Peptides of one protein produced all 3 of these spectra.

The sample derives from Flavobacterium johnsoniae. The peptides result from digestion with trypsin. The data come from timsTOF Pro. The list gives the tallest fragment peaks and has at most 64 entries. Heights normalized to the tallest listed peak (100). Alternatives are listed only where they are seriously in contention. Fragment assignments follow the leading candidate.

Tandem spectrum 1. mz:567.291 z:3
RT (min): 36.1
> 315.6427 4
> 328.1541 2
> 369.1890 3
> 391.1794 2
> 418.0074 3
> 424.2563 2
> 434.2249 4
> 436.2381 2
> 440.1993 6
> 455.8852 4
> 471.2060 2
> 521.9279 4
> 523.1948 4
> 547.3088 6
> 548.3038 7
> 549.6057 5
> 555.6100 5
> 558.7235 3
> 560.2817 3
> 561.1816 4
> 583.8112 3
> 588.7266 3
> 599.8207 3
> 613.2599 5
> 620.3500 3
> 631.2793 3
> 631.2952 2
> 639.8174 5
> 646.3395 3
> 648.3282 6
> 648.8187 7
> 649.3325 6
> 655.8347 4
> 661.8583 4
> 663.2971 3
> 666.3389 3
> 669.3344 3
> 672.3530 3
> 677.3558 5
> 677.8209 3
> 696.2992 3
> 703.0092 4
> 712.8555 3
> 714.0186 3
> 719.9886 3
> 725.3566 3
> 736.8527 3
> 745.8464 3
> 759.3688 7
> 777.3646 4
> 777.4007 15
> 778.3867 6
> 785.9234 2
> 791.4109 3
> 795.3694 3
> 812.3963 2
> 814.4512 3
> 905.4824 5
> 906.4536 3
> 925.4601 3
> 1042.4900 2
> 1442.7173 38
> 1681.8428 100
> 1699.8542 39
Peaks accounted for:
  434.2249 y4+
  547.3088 y5+
  583.8112 y10++
  631.2793 b5-NH3+
  639.8174 y11-NH3++
  648.3282 y11++
  669.3344 b11++
  712.8555 y12-H2O++
  725.3566 b12-NH3++
  777.4007 y7+
  795.3694 b6+
  1442.7173 y12+
  1699.8542 parent+
Leading candidate: EKFENFKTELAESK
Estimated confidence: firm

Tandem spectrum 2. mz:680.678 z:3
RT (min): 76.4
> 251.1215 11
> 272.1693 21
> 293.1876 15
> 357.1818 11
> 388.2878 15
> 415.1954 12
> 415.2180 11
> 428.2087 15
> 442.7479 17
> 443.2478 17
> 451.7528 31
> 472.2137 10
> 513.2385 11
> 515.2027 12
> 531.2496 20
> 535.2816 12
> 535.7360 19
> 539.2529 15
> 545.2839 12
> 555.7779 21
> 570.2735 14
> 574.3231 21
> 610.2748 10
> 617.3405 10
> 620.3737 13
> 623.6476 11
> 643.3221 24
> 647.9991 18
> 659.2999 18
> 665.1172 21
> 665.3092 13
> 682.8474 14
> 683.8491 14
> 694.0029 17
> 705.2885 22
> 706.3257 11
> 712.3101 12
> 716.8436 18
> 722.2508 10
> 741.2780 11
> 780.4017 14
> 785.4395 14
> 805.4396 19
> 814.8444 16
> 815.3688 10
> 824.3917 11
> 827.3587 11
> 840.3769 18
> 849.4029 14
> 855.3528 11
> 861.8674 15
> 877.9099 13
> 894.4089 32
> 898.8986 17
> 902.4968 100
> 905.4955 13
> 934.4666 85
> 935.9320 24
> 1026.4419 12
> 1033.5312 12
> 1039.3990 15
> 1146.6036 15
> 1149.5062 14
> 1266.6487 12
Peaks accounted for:
  388.2878 y3+
  415.2180 b4+
  442.7479 y8-H2O++
  443.2478 y8-H2O++ iso1
  451.7528 y8++
  617.3405 y11++
  659.2999 b6-NH3+
  682.8474 y12++
  805.4396 y7+
  877.9099 y15++
  894.4089 b8+
  902.4968 y8+
  934.4666 y16++
  1146.6036 y10+
Leading candidate: TALENFMSMLPNTSDIKK
Estimated confidence: firm

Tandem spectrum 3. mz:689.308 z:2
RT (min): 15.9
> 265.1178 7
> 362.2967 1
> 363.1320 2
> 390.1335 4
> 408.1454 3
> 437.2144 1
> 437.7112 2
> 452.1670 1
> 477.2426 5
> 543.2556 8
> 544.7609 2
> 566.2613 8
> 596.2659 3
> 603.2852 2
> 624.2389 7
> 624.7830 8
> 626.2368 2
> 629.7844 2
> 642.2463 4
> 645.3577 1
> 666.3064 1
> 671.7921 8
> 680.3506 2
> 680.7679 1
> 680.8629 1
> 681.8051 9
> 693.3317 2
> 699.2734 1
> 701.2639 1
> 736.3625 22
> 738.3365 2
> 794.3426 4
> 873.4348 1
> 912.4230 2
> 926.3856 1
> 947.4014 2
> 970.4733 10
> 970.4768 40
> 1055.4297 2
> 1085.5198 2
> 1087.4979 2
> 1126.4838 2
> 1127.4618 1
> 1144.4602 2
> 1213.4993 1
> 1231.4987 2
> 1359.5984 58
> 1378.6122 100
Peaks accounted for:
  265.1178 a2+
  390.1335 b3-H2O+
  408.1454 b3+
  437.2144 y8++
  543.2556 y10++
  566.2613 y5+
  624.2389 b5-H2O+
  624.7830 y11++
  642.2463 b5+
  666.3064 internal PHGIC(cam)T
  699.2734 b6+
  736.3625 y7+
  794.3426 b7-H2O+
  873.4348 y8+
  970.4768 y9+
  1055.4297 b9-H2O+
  1085.5198 y10+
  1126.4838 b10-H2O+
  1144.4602 b10+
  1213.4993 b11-H2O+
  1231.4987 b11+
Leading candidate: EYDPHGIC(cam)TASK
Estimated confidence: firm

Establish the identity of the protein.
Uncharacterized protein (SAMN05444388_11124, A0A1M5T826).

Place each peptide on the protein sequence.
EKFENFKTELAESK (86-99), TALENFMSMLPNTSDIKK (100-117), EYDPHGICTASK (411-422).

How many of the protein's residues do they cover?
44 of the 602 residues, or 7%.